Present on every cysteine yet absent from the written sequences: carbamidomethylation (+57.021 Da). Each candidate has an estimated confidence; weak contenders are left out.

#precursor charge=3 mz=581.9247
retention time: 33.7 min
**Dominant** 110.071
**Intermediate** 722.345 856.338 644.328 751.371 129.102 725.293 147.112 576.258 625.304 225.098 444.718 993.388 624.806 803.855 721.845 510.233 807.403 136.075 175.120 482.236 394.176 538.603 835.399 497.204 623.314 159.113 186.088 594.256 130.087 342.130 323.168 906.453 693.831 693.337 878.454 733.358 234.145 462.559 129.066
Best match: HSVGELQHMMAECSK
Probability: 0.99
PTMs: only the fixed ones
Precursor error: -0.9 ppm
Share of listed intensity explained: 61%
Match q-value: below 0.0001
Protein match: Carnitine O-palmitoyltransferase 2, mitochondrial (Cpt2, P52825)
Organism: Mus musculus
Order not shown by the fragments: V3-E5, A11-E12
Annotated peaks: {"110.071": "H immonium", "129.102": "y1-H2O", "130.087": "y1-NH3", "147.112": "y1", "225.098": "b2", "234.145": "y2", "394.176": "y3", "444.718": "b8 2+", "482.236": "a5", "497.204": "y8 2+", "510.233": "b5", "576.258": "precursor-NH3 3+", "594.256": "y5", "623.314": "b6", "725.293": "y6", "733.358": "b7-H2O", "751.371": "b7", "803.855": "y14 2+", "856.338": "y7", "993.388": "y8"}

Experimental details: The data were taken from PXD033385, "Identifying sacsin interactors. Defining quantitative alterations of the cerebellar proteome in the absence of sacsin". Organisms in this study: Homo sapiens and Mus musculus. Conditions of this sample: strain: C57BL/6; material: cerebellum; genotype: wild type; extract: whole tissue lysate (8 M urea); method: Orbitrap Exploris 480. The enzyme used for digestion was trypsin. Which fragmentation method? HCD.